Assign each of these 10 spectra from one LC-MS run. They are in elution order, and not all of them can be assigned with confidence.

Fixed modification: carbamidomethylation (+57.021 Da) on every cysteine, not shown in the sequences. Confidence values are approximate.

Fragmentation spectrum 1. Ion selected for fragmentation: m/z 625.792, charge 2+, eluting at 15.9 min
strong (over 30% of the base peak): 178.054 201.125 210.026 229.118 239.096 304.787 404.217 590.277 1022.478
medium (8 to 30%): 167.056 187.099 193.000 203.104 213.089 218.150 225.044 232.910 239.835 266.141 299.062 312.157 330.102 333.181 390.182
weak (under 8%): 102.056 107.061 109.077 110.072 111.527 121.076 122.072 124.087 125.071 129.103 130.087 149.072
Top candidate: VETTTEADADAK
Match confidence: high
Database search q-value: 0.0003
Observed mass: 1249.569 Da
Residues whose order the peaks leave open: V1-E2, T3-E6, A7-D8, A11-K12
Fragment assignments:
m/z 102.056: immonium E
m/z 129.103: y1-H2O
m/z 130.087: y1-NH3
m/z 201.125: a2
m/z 203.104: int(TT)
m/z 218.150: y2
m/z 229.118: b2
m/z 312.157: b3-H2O
m/z 333.181: y3
m/z 404.217: y4
m/z 590.277: y6
m/z 1022.478: y10

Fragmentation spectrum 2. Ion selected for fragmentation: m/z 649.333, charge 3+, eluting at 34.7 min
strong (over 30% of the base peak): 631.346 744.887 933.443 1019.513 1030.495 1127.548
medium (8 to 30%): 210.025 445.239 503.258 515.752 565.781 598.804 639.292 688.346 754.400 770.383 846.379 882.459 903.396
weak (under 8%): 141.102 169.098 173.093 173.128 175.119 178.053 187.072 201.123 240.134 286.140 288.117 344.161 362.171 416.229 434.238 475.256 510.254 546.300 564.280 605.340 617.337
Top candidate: ATGEVLDIQHQHAQATAR
Match confidence: very high
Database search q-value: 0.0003
Observed mass: 1944.977 Da
Residues whose order the peaks leave open: A1-T2, G3-V5, D7-Q9, Q14-A17
Fragment assignments:
m/z 173.093: b2
m/z 175.119: y1
m/z 286.140: int(GEV)
m/z 288.117: int(TGE)
m/z 546.300: y5
m/z 565.781: y10-NH3++
m/z 617.337: y6
m/z 688.346: y12++
m/z 744.887: y13++
m/z 754.400: y7
m/z 882.459: y8
m/z 1019.513: y9

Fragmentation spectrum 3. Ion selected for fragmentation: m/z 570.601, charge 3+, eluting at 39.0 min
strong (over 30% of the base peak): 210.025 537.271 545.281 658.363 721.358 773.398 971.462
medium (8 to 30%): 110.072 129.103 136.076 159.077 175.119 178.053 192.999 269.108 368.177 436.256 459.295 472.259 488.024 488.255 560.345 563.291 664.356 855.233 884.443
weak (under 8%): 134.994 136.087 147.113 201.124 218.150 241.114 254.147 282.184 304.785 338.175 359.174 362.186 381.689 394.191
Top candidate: MHVVAHSYGTFM[Oxidation]ASR
Match confidence: high
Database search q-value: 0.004
Observed mass: 1708.781 Da
Residues whose order the peaks leave open: M1-H2, V4-H6, Y8-S14
Fragment assignments:
m/z 110.072: immonium H
m/z 136.076: immonium Y
m/z 175.119: y1
m/z 241.114: a2
m/z 269.108: b2
m/z 338.175: b6++
m/z 368.177: b3
m/z 381.689: b7++
m/z 721.358: y13++
m/z 971.462: y9-CH4SO

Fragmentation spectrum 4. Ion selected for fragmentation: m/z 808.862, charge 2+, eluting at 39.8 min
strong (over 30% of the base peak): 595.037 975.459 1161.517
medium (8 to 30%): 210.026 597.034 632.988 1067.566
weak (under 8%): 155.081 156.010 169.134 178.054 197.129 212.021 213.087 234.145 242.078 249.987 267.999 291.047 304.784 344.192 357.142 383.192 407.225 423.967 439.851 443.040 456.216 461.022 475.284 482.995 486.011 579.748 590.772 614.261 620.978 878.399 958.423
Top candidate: GSDPVADPNCELQSK
Match confidence: high
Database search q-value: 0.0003
Observed mass: 1615.709 Da
Residues whose order the peaks leave open: G1-P4, A6-D7, N9-E11, L12-Q13, S14-K15
Fragment assignments:
m/z 169.134: int(PV-CO)
m/z 197.129: int(PV)
m/z 213.087: int(DP)
m/z 234.145: y2
m/z 242.078: b3-H2O
m/z 344.192: y3-H2O
m/z 357.142: b4
m/z 383.192: int(DPVA)
m/z 456.216: b5
m/z 475.284: y4
m/z 614.261: int(PNCEL)
m/z 878.399: y7
m/z 958.423: y8-NH3
m/z 975.459: y8
m/z 1161.517: y10

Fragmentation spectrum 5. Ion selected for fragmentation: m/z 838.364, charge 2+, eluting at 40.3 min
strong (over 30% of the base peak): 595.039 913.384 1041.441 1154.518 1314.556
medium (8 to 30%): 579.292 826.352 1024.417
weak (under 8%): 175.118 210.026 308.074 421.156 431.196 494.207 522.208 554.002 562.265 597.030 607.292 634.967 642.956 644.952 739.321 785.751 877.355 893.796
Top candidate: LTM[Oxidation]CIQSSCPSGYR
Match confidence: very high
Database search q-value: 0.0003
Observed mass: 1674.713 Da
Residues whose order the peaks leave open: L1-M3, P10-Y13
Fragment assignments:
m/z 175.118: y1
m/z 308.074: int(M[Oxidation]C)
m/z 421.156: int(M[Oxidation]CI)
m/z 494.207: a4
m/z 522.208: b4
m/z 562.265: y5-NH3
m/z 579.292: y5
m/z 739.321: y6
m/z 826.352: y7
m/z 913.384: y8
m/z 1024.417: y9-NH3
m/z 1041.441: y9
m/z 1154.518: y10
m/z 1314.556: y11

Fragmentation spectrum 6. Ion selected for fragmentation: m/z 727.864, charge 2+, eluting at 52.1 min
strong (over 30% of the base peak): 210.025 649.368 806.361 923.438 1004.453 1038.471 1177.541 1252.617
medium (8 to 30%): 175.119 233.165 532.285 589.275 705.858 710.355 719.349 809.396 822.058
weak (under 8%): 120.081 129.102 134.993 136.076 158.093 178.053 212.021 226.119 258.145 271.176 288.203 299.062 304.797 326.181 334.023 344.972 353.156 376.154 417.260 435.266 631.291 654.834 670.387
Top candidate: FLRDNCPTYLR
Match confidence: very high
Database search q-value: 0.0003
Observed mass: 1453.713 Da
Residues whose order the peaks leave open: F1-R3, P7-T8
Fragment assignments:
m/z 120.081: immonium F
m/z 136.076: immonium Y
m/z 158.093: y1-NH3
m/z 175.119: y1
m/z 233.165: a2
m/z 271.176: y2-NH3
m/z 288.203: y2
m/z 417.260: b3
m/z 532.285: b4
m/z 589.275: y9-NH3++
m/z 649.368: y5
m/z 719.349: precursor-NH3++
m/z 806.361: b6
m/z 809.396: y6
m/z 923.438: y7
m/z 1004.453: b8
m/z 1038.471: y8
m/z 1177.541: y9-NH3

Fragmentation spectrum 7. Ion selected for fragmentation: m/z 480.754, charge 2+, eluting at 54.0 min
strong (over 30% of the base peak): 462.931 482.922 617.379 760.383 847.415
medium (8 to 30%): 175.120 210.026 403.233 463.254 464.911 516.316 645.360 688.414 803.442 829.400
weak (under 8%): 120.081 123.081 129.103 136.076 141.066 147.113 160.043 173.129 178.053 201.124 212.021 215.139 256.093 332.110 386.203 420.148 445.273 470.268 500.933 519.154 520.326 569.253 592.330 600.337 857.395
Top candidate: LSDELLDR
Match confidence: very high
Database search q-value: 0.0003
Observed mass: 959.493 Da
Residues whose order the peaks leave open: L6-D7
Fragment assignments:
m/z 173.129: a2
m/z 175.120: y1
m/z 201.124: b2
m/z 332.110: int(SDE)
m/z 386.203: y3-NH3
m/z 403.233: y3
m/z 516.316: y4
m/z 645.360: y5
m/z 760.383: y6
m/z 847.415: y7

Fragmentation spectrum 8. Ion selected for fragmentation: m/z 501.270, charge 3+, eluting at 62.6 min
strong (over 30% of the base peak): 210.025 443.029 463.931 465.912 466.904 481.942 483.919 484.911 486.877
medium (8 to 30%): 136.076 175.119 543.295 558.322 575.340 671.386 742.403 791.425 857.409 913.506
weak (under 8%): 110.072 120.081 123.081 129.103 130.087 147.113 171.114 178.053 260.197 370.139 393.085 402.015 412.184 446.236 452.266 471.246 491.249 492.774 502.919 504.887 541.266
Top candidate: AVVM[Oxidation]ATNQLHFVR
Match confidence: high
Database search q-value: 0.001
Observed mass: 1500.788 Da
Residues whose order the peaks leave open: A1-V2, V3-M4, A5-T6, N7-Q8, F11-V12
Fragment assignments:
m/z 110.072: immonium H
m/z 120.081: immonium F
m/z 171.114: b2
m/z 175.119: y1
m/z 541.266: b10++
m/z 543.295: y9++
m/z 558.322: y4
m/z 671.386: y5
m/z 913.506: y7

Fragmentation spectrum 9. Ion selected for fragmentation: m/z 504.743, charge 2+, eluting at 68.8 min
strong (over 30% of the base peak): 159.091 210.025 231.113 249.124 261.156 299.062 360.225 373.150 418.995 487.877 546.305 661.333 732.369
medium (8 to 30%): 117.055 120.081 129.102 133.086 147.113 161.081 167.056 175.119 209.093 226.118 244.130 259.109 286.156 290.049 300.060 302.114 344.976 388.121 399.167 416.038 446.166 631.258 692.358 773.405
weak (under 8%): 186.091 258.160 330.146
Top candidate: EFADWVNK
Match confidence: very high
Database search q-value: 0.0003
Observed mass: 1007.471 Da
Residues whose order the peaks leave open: E1-F2
Fragment assignments:
m/z 120.081: immonium F
m/z 129.102: y1-H2O
m/z 147.113: y1
m/z 159.091: immonium W
m/z 244.130: y2-NH3
m/z 249.124: a2
m/z 258.160: int(WV-CO)
m/z 259.109: b2-H2O
m/z 261.156: y2
m/z 286.156: int(WV)
m/z 302.114: int(DW)
m/z 330.146: b3-H2O
m/z 360.225: y3
m/z 373.150: int(ADW)
m/z 546.305: y4
m/z 631.258: b5-H2O
m/z 661.333: y5
m/z 732.369: y6

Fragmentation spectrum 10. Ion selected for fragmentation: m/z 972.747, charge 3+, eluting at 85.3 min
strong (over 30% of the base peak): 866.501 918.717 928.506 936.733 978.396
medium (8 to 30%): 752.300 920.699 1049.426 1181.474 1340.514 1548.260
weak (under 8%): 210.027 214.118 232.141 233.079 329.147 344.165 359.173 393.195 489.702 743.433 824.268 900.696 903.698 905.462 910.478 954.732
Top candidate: VNDPTYGKPGGFPM[Oxidation]VCMAPEGTCSDGR
Match confidence: moderate
Other contenders: VNDPTYGKPGGFPMVCM[Oxidation]APEGTCSDGR (very low)
Same sequence; the site is what is uncertain.
Observed mass: 2915.219 Da
Fragment assignments (top candidate):
m/z 214.118: b2
m/z 232.141: y2
m/z 329.147: b3
m/z 344.165: int(PM[Oxidation]V)
m/z 359.173: int(PGGF)
m/z 489.702: y9++
m/z 752.300: y7
m/z 978.396: y9
m/z 1049.426: y10
m/z 1340.514: y12

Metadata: Sample organism: Chlamydomonas reinhardtii. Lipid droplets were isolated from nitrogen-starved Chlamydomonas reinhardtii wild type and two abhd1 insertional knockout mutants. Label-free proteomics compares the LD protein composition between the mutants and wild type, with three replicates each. Conditions of this sample: material: isolated lipid droplets; treatment: nitrogen starvation; genotype: abhd1-2 knockout. The digestion used trypsin. MS used: Q Exactive HF.